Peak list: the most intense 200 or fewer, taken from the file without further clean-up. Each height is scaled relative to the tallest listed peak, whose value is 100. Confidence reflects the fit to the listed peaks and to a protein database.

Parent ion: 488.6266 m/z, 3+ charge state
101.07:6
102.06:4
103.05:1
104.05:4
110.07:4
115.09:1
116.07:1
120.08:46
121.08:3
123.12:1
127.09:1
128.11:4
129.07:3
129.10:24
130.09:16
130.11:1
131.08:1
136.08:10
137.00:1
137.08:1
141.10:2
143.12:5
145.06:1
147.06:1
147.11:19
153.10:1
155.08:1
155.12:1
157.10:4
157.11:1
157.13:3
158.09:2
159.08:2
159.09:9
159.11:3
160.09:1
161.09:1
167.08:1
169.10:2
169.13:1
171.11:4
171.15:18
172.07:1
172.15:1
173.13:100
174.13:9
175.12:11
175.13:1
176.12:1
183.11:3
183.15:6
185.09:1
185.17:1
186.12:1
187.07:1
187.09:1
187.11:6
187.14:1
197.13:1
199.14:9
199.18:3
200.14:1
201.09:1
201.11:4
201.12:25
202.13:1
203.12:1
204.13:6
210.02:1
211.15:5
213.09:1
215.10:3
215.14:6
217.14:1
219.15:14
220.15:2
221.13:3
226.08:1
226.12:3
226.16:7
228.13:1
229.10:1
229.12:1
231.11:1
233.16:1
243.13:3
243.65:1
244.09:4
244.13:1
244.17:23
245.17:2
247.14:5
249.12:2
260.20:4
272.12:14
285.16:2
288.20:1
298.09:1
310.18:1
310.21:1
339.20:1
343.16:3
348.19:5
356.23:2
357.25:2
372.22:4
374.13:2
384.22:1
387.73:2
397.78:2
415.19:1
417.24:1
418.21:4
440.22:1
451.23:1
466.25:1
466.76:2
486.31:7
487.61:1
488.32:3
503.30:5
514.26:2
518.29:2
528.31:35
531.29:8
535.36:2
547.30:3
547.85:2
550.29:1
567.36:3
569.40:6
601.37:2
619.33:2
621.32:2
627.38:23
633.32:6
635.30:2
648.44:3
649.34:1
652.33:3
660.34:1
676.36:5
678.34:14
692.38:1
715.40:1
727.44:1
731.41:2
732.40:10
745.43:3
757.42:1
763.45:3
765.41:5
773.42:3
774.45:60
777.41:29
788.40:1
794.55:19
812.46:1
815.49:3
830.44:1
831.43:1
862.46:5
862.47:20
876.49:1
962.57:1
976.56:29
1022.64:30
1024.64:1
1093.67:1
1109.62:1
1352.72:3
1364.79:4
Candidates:
  VGDVAPMPKPVLLK | firm, 98%
Mods: none
Calculated monoisotopic mass: 1462.8582 Da
Error: -0.1 ppm
Matched intensity: 16%
Cleavages seen: 10 of 13
Protein: CS domain-containing protein (Tb11.01.7120, Q381N7)
Protein positions: 46-59
Species: Trypanosoma brucei
Identified fragments: 147.11 (y1+); 260.20 (y2+); 187.14 (y3++); 569.40 (y5+); 794.55 (y7+); 397.78 (y7++); 1022.64 (y9+); 1093.67 (y10+); 1364.79 (y13+); 157.10 (b2+); 272.12 (b3+); 130.09 (y1-NH3+); 129.10 (a2+); 244.13 (a3+); 104.05 (imm M); 130.11 (a2+ isotope)

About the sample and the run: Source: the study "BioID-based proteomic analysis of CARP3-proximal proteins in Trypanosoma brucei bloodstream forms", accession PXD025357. Derived from Trypanosoma brucei. The sample: material: cells; time: bloodstream form. The digest was prepared with trypsin. The mass spectrometer used for acquisition was Q Exactive. These are deconvoluted peaks, so an ion of higher charge, the precursor included, can appear at its 1+ m/z.